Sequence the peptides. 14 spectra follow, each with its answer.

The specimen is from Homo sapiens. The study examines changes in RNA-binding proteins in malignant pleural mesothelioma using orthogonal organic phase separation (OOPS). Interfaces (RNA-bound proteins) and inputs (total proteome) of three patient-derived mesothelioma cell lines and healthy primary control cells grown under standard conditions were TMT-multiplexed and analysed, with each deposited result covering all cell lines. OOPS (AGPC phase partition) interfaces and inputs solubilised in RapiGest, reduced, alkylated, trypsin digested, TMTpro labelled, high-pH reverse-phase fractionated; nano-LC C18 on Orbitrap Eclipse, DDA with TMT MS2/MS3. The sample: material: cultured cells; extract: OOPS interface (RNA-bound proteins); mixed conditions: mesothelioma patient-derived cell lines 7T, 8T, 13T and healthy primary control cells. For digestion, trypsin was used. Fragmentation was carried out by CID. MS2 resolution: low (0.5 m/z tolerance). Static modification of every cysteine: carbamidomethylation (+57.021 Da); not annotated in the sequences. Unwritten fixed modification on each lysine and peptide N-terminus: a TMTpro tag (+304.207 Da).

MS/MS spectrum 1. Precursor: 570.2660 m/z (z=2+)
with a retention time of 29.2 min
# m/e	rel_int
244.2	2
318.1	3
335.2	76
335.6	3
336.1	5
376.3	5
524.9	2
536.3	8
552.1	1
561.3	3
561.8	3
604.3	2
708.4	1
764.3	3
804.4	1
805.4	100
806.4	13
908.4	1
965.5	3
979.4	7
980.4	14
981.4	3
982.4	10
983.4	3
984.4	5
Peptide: ACPGDCR, confident
PTMs: only the fixed ones
Elemental formula: C38[13C]7H75N13[15N]2O15S2
Neutral mass: 1138.517 Da
Order not fixed by the main ion series: P3-D5
Identified fragments: 335.2 (y2+), 604.3 (y5+), 764.3 (y6+), 376.3 (b1+), 536.3 (b2+), 805.4 (b5+), 965.5 (b6+), 318.1 (y2-NH3+), 561.3 (p-H2O++), 806.4 (b5+ M+1)

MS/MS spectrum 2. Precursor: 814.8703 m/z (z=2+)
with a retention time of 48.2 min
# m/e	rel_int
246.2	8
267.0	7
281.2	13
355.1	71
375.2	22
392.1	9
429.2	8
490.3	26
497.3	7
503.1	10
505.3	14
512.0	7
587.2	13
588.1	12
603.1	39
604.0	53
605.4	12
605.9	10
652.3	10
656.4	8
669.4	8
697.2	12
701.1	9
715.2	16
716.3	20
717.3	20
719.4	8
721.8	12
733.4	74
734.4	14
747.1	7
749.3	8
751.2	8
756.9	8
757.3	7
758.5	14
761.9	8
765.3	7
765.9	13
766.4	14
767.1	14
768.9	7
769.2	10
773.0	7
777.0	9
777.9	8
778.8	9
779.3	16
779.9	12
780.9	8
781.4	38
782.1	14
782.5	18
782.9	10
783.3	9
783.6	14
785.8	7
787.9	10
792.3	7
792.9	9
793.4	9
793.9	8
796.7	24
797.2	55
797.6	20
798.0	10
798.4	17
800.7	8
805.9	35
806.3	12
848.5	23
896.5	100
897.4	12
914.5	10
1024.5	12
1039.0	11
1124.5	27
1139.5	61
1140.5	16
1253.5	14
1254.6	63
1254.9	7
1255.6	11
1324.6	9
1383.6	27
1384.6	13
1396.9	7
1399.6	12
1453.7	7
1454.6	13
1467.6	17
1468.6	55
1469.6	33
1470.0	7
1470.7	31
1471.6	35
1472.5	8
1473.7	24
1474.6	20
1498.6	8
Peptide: AEFEDQDDEAR, confident
PTMs: only the fixed ones
Elemental formula: C61[13C]7H102N16[15N]2O28
Neutral mass: 1627.726 Da
Order not fixed by the main ion series: none
Identified fragments: 246.2 (y2+), 375.2 (y3+), 490.3 (y4+), 605.4 (y5+), 733.4 (y6+), 848.5 (y7+), 1124.5 (y9+), 1253.5 (y10+), 505.3 (b2+), 652.3 (b3+), 781.4 (b4+), 896.5 (b5+), 1024.5 (b6+), 1139.5 (b7+), 1254.6 (b8+), 1383.6 (b9+), 1454.6 (b10+), 716.3 (y6-NH3+), 805.9 (p-H2O++), 734.4 (y6+ M+1), 897.4 (b5+ M+1), 1140.5 (b7+ M+1), 1384.6 (b9+ M+1)

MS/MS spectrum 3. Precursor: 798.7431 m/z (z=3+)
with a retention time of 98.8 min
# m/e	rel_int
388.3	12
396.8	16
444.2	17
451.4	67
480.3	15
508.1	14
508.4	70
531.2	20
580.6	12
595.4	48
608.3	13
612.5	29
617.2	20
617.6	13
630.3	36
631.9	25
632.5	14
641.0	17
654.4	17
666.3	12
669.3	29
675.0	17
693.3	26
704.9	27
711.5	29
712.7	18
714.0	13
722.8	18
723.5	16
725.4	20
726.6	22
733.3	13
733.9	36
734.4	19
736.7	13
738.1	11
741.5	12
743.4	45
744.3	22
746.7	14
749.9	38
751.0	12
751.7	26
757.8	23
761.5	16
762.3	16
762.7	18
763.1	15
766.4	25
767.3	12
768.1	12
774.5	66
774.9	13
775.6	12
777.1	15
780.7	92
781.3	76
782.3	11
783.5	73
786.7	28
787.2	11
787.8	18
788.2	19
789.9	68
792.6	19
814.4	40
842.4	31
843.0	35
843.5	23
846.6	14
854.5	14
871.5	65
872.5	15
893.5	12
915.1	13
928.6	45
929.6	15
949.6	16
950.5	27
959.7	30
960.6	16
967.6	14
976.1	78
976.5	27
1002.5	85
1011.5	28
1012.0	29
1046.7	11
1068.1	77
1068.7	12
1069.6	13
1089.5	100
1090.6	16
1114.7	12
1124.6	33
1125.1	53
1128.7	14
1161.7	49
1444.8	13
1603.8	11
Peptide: FTTPIEETGGEGCPAVALIQ, probable
PTMs: only the fixed ones
Elemental formula: C99[13C]7H169N23[15N]2O35S
Neutral mass: 2393.207 Da
Order not fixed by the main ion series: F1-T3, P4-G9, P14-V16
Identified fragments: 444.2 (y4+), 711.5 (y7+), 871.5 (y8+), 928.6 (y9+), 1114.7 (y11+), 654.4 (b3+), 669.3 (b10++), 733.9 (b11++), 762.7 (b12++), 842.4 (b13++), 976.1 (b16++), 1011.5 (b17++), 1068.1 (b18++), 1124.6 (b19++), 854.5 (y8-NH3+), 846.6 (b5-H2O+), 1002.5 (b17-H2O++), 712.7 (y7+ M+1), 872.5 (y8+ M+1), 929.6 (y9+ M+1)

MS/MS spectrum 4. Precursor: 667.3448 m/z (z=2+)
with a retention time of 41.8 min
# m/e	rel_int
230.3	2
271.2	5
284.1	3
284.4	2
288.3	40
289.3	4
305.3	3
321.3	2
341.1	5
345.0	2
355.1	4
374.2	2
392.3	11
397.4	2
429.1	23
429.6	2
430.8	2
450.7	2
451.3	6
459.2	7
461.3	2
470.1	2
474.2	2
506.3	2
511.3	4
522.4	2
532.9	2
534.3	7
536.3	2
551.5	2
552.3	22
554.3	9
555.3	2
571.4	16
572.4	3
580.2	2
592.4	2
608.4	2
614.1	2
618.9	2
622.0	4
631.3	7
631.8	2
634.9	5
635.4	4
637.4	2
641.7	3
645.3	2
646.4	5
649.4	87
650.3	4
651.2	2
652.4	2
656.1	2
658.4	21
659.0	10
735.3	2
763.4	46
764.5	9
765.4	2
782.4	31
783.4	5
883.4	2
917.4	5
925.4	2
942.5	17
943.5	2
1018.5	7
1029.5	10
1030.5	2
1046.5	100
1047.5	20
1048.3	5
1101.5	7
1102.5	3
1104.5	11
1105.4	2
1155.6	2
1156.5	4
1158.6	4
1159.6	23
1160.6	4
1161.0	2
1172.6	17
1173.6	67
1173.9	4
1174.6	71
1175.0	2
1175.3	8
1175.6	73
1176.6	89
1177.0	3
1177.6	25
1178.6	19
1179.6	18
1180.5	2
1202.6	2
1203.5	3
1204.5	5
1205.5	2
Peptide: SCPNPGEIR, confident
PTMs: only the fixed ones
Elemental formula: C49[13C]7H93N15[15N]2O18S
Neutral mass: 1332.675 Da
Order not fixed by the main ion series: P5-G6
Identified fragments: 288.3 (y2+), 571.4 (y5+), 782.4 (y7+), 942.5 (y8+), 392.3 (b1+), 552.3 (b2+), 649.4 (b3+), 763.4 (b4+), 917.4 (b6+), 1046.5 (b7+), 1159.6 (b8+), 271.2 (y2-NH3+), 554.3 (y5-NH3+), 925.4 (y8-NH3+), 534.3 (b2-H2O+), 631.3 (b3-H2O+), 1029.5 (b7-NH3+), 1018.5 (a7+), 658.4 (p-H2O++), 555.3 (y5-NH3+ M+1), 572.4 (y5+ M+1), 650.3 (b3+ M+1), 783.4 (y7+ M+1), 943.5 (y8+ M+1), 1030.5 (b7-NH3+ M+1), 1047.5 (b7+ M+1), 1160.6 (b8+ M+1)

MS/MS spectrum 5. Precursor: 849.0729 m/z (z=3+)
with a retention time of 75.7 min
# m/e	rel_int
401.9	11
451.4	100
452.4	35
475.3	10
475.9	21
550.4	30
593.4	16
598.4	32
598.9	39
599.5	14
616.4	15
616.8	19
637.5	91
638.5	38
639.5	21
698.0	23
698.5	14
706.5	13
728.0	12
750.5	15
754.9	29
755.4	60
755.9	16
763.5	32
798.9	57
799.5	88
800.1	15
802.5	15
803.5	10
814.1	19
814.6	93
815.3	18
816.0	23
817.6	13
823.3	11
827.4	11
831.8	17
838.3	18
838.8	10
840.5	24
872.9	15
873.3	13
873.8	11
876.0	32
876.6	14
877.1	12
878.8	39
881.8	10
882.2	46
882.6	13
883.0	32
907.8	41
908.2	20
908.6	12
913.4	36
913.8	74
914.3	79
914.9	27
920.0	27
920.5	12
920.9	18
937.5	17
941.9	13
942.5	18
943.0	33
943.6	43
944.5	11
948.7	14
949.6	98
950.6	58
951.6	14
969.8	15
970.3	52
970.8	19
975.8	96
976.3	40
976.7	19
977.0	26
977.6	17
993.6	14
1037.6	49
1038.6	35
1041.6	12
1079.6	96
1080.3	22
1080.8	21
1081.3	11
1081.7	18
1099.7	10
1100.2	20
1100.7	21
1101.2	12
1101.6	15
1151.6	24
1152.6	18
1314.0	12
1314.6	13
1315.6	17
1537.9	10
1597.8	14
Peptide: HSCIFPGQYNPSFISDESR, probable
PTMs: only the fixed ones
Elemental formula: C106[13C]7H166N28[15N]2O35S
Neutral mass: 2544.197 Da
Order not fixed by the main ion series: H1-I4, G7-Q8, P11-F13, S15-R19
Identified fragments: 593.4 (y5+), 706.5 (y6+), 1037.6 (y9+), 1151.6 (y10+), 1314.6 (y11+), 750.5 (y13++), 798.9 (y14++), 872.9 (y15++), 802.5 (b4+), 401.9 (b4++), 949.6 (b5+), 475.3 (b5++), 616.4 (b8++), 698.0 (b9++), 754.9 (b10++), 977.0 (b14++), 950.6 (b5+ M+1), 1038.6 (y9+ M+1), 1152.6 (y10+ M+1)

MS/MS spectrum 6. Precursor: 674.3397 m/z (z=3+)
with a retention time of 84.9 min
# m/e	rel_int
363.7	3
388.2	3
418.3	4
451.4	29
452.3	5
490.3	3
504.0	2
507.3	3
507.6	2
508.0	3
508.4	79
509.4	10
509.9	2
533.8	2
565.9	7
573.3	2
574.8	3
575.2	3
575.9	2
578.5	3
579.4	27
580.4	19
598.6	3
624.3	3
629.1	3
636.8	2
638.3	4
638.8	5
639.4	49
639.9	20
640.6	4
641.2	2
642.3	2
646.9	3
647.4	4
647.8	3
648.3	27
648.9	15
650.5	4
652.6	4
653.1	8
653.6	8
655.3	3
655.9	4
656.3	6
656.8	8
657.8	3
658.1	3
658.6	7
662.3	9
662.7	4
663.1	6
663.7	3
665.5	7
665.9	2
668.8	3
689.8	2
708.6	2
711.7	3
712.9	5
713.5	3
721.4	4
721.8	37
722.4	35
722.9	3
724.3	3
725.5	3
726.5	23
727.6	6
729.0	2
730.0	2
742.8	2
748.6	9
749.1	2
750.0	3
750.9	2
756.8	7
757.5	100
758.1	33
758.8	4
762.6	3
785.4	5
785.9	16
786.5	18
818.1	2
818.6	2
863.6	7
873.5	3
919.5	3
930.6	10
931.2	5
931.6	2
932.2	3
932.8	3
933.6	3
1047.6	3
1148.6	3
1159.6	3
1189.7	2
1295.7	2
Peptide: SM(+15.99)CGYQTFFAGK, confident
PTMs: oxidation on M2
Elemental formula: C78[13C]14H139N17[15N]4O25S2
Neutral mass: 2019.997 Da
Order not fixed by the main ion series: S1-C3, G4-Y5
Identified fragments: 451.4 (y1+), 508.4 (y2+), 579.4 (y3+), 726.5 (y4+), 873.5 (y5+), 662.3 (y9++), 919.5 (b5+), 1047.6 (b6+), 1148.6 (b7+), 1295.7 (b8+), 648.3 (b8++), 721.8 (b9++), 757.5 (b10++), 785.9 (b11++), 639.4 (b8-H2O++), 748.6 (b10-H2O++), 452.3 (y1+ M+1), 509.4 (y2+ M+1), 727.6 (y4+ M+1)

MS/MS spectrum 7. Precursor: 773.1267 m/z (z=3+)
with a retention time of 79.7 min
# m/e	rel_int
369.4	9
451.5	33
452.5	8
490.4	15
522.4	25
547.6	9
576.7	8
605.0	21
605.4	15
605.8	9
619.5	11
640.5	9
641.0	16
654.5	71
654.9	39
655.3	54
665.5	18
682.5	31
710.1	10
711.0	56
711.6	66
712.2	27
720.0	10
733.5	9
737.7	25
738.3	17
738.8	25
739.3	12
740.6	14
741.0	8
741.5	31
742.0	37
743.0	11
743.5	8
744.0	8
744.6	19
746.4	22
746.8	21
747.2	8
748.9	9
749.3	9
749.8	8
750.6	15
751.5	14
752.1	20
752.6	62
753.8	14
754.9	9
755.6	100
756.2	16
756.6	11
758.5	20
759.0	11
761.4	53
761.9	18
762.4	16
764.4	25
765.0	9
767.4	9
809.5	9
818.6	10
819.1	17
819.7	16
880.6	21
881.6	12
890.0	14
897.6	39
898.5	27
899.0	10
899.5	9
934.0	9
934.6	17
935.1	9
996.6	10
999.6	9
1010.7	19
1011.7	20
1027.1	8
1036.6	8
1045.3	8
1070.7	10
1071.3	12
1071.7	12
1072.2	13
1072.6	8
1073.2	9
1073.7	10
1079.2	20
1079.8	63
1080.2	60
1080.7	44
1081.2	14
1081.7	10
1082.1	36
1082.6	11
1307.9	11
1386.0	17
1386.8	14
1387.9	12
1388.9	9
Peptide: KIEATGVIQSCAK, confident
PTMs: only the fixed ones
Elemental formula: C83[13C]21H180N20[15N]6O29S
Neutral mass: 2316.358 Da
Order not fixed by the main ion series: I2-E3, A4-T5, Q9-S10
Identified fragments: 451.5 (y1+), 522.4 (y2+), 682.5 (y3+), 897.6 (y5+), 1010.7 (y6+), 737.7 (b1+), 369.4 (b1++), 490.4 (b3++), 576.7 (b5++), 605.0 (b6++), 1307.9 (b7+), 654.5 (b7++), 711.0 (b8++), 818.6 (b10++), 934.0 (b12++), 665.5 (y3-NH3+), 767.4 (p-H2O+++), 452.5 (y1+ M+1), 898.5 (y5+ M+1)

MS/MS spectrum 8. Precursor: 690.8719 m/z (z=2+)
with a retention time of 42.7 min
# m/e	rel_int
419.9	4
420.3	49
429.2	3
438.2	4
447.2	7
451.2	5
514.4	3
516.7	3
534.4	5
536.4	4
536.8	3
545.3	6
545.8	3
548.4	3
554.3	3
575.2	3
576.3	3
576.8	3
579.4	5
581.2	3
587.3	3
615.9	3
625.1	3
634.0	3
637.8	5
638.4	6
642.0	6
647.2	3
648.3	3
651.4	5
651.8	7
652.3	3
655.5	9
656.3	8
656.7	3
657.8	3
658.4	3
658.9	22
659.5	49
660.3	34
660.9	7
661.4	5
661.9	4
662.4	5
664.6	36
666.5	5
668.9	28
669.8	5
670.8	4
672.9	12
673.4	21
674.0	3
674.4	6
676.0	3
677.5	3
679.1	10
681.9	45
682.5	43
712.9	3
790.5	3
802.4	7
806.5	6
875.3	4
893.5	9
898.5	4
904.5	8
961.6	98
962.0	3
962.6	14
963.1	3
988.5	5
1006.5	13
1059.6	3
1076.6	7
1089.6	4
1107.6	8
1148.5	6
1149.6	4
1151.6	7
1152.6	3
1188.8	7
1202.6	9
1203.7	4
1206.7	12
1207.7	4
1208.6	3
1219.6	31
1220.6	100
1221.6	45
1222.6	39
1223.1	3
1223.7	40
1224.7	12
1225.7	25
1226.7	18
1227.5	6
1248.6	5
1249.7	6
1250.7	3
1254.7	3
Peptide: DGGGTNSITVR, confident
PTMs: only the fixed ones
Elemental formula: C50[13C]7H98N16[15N]2O21
Neutral mass: 1379.729 Da
Order not fixed by the main ion series: T5-N6
Identified fragments: 790.5 (y7+), 904.5 (y9+), 961.6 (y10+), 420.3 (b1+), 534.4 (b3+), 806.5 (b6+), 893.5 (b7+), 1006.5 (b8+), 1107.6 (b9+), 1206.7 (b10+), 988.5 (b8-H2O+), 1089.6 (b9-H2O+), 681.9 (p-H2O++), 1207.7 (b10+ M+1)

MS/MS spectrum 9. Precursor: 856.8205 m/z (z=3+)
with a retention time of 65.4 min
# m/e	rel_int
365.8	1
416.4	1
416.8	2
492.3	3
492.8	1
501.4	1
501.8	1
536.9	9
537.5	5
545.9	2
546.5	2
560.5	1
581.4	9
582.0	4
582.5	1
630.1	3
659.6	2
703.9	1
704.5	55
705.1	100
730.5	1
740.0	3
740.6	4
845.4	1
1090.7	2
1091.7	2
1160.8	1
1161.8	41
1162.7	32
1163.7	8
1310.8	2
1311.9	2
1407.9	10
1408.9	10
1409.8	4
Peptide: SPAVATSTAAPPPPSSPLPSK, probable
PTMs: only the fixed ones
Elemental formula: C103[13C]14H192N24[15N]4O35
Neutral mass: 2567.440 Da
Order not fixed by the main ion series: S1-A3, V4-A9, P12-K21
Identified fragments: 1310.8 (y10+), 1407.9 (y11+), 704.5 (y11++), 740.0 (y12++), 560.5 (b3+), 1090.7 (b9+), 545.9 (b9++), 1161.8 (b10+), 581.4 (b10++), 630.1 (b11++), 536.9 (b9-H2O++), 1091.7 (b9+ M+1), 1162.7 (b10+ M+1), 1408.9 (y11+ M+1)

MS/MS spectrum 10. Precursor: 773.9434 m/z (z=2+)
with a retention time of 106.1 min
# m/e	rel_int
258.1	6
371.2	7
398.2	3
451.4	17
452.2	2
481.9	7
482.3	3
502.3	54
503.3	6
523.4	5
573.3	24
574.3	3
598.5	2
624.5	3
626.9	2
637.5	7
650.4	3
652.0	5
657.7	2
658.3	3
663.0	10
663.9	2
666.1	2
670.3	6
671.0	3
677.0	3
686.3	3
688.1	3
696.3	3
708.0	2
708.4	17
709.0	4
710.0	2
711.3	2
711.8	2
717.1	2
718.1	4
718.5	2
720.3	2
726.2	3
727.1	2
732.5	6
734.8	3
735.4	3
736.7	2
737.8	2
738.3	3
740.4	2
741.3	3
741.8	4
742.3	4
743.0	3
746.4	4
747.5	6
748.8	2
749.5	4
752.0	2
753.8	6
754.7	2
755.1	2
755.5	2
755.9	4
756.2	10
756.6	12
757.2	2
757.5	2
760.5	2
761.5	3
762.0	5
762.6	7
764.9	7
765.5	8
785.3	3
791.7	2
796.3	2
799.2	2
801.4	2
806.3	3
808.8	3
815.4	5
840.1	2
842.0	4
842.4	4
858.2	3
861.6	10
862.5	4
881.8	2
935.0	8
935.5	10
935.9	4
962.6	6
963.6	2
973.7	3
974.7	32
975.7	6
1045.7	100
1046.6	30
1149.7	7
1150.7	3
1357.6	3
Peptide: INSIEIAPCLL, probable
PTMs: only the fixed ones
Elemental formula: C63[13C]7H120N14[15N]2O20S
Neutral mass: 1545.872 Da
Order not fixed by the main ion series: I1-I4, P8-L11
Identified fragments: 502.3 (y4+), 573.3 (y5+), 815.4 (y7+), 732.5 (b4+), 861.6 (b5+), 974.7 (b6+), 1045.7 (b7+), 503.3 (y4+ M+1), 574.3 (y5+ M+1), 862.5 (b5+ M+1), 975.7 (b6+ M+1), 1046.6 (b7+ M+1)

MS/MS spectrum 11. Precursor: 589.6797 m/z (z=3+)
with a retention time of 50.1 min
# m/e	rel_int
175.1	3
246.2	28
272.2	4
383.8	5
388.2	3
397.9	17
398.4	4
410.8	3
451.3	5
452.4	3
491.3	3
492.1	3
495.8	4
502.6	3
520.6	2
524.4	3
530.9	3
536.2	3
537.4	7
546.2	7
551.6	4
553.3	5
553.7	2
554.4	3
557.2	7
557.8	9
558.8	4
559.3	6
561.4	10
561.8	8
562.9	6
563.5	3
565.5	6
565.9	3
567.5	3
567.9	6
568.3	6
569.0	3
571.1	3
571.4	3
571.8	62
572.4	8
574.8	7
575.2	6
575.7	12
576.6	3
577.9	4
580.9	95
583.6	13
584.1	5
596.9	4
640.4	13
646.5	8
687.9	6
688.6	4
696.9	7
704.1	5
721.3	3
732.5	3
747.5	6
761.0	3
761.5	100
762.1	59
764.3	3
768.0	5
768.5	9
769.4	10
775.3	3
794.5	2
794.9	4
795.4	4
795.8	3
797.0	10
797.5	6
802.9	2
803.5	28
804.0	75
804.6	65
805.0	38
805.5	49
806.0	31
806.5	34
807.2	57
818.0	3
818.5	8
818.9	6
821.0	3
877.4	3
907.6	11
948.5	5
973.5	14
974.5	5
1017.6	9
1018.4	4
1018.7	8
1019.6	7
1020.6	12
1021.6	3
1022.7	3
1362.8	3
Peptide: GKPTEASIEAR, confident
PTMs: only the fixed ones
Elemental formula: C64[13C]14H133N17[15N]4O24
Neutral mass: 1766.017 Da
Order not fixed by the main ion series: G1-K2, P3-T4, I8-E9
Identified fragments: 175.1 (y1+), 246.2 (y2+), 646.5 (y6+), 775.3 (y7+), 388.2 (y7++), 973.5 (y9+), 794.5 (b2+), 397.9 (b2++), 561.4 (b5++), 596.9 (b6++), 640.4 (b7++), 761.5 (b9++), 797.0 (b10++), 583.6 (p-H2O+++), 974.5 (y9+ M+1)

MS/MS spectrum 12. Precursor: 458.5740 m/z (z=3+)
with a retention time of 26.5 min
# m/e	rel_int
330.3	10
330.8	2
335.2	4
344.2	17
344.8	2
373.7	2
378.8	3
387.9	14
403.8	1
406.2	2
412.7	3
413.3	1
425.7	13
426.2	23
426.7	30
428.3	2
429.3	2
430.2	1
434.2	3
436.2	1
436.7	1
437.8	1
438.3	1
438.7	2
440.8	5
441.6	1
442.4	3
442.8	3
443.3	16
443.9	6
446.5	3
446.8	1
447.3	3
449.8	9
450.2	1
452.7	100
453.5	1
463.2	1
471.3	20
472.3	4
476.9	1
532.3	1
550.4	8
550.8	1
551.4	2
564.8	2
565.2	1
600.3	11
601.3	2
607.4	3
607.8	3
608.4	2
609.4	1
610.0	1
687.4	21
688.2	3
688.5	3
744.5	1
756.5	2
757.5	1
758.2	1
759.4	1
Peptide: TGSHSEPQAR, confident
PTMs: only the fixed ones
Elemental formula: C50[13C]7H93N17[15N]2O20
Neutral mass: 1372.700 Da
Order not fixed by the main ion series: T1-S3, H4-S5, P7-R10
Identified fragments: 471.3 (y4+), 412.7 (y7++), 550.4 (b3+), 387.9 (b5++), 443.3 (b6-H2O++), 344.2 (y6++ or b4++), 600.3 (y5+ or b9++), 687.4 (y6+ or b4+), 472.3 (y4+ M+1)

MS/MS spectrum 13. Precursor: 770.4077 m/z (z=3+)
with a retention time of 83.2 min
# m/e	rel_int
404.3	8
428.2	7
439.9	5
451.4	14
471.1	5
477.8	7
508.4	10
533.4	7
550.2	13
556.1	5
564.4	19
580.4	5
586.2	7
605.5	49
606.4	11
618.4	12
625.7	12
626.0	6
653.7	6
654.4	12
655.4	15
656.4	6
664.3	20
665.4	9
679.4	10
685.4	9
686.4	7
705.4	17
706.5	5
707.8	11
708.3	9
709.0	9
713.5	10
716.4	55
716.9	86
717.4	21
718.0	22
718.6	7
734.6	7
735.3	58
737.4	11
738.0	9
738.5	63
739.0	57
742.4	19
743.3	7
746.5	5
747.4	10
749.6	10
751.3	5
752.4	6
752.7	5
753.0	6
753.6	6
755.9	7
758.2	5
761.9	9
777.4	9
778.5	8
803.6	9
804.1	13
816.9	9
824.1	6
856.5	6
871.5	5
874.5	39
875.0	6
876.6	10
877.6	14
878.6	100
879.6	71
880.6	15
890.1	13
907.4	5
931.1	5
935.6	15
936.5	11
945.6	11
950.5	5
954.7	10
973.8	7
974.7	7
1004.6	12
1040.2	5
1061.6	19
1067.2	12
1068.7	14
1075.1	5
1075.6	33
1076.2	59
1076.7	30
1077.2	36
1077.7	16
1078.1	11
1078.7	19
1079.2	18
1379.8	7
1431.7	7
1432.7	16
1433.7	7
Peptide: ALEFIPSDQQVINEM(+15.99)VR, probable
PTMs: oxidation on M15
Elemental formula: C95[13C]7H166N24[15N]2O32S
Neutral mass: 2308.201 Da
Order not fixed by the main ion series: A1-E3, F4-I5, P6-Q9, E14-R17
Identified fragments: 550.2 (y4+), 664.3 (y5+), 777.4 (y6+), 876.6 (y7+), 1004.6 (y8+), 1431.7 (y12+), 716.4 (y12++), 618.4 (b3+), 878.6 (b5+), 747.4 (b4-H2O+), 580.4 (b8-H2O++), 871.5 (b13-H2O++), 665.4 (y5+ M+1), 879.6 (b5+ M+1)

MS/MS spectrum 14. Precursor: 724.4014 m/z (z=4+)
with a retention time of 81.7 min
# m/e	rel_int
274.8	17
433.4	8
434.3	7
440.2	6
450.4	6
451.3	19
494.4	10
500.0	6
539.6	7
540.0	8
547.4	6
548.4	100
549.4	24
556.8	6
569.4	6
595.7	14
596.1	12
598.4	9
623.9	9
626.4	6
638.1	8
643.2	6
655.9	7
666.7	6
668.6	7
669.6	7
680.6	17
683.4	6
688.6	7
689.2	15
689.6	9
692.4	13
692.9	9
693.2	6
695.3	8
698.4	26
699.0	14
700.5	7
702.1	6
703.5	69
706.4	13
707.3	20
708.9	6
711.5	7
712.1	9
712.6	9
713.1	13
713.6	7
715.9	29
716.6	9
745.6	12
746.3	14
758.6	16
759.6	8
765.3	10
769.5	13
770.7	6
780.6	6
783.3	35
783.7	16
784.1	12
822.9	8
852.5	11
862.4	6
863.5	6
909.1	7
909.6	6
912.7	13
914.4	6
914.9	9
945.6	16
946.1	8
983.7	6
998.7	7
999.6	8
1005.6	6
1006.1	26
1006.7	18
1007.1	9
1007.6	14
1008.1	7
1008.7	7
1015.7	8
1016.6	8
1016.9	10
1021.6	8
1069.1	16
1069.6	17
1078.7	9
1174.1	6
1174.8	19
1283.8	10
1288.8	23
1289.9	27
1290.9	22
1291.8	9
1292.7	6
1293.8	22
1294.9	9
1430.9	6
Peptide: YTPVQQGPVGVNVTYGGDPIPK, confident
PTMs: only the fixed ones
Elemental formula: C120[13C]14H210N28[15N]4O38
Neutral mass: 2893.576 Da
Order not fixed by the main ion series: Y1-T2, P3-V4, P8-V11, N12-V13, T14-Y15, G16-D18, P19-I20
Identified fragments: 451.3 (y1+), 548.4 (y2+), 274.8 (y2++), 758.6 (y4+), 494.4 (y7++), 626.4 (y9++), 909.1 (y15++), 569.4 (b2+), 765.3 (b4+), 1021.6 (b6+), 1078.7 (b7+), 1430.9 (b11+), 715.9 (b11++), 822.9 (b13++), 1069.1 (b18++), 1174.1 (b20++), 433.4 (y1-H2O+), 912.7 (y6-H2O+), 945.6 (b15-H2O++), 549.4 (y2+ M+1), 759.6 (y4+ M+1)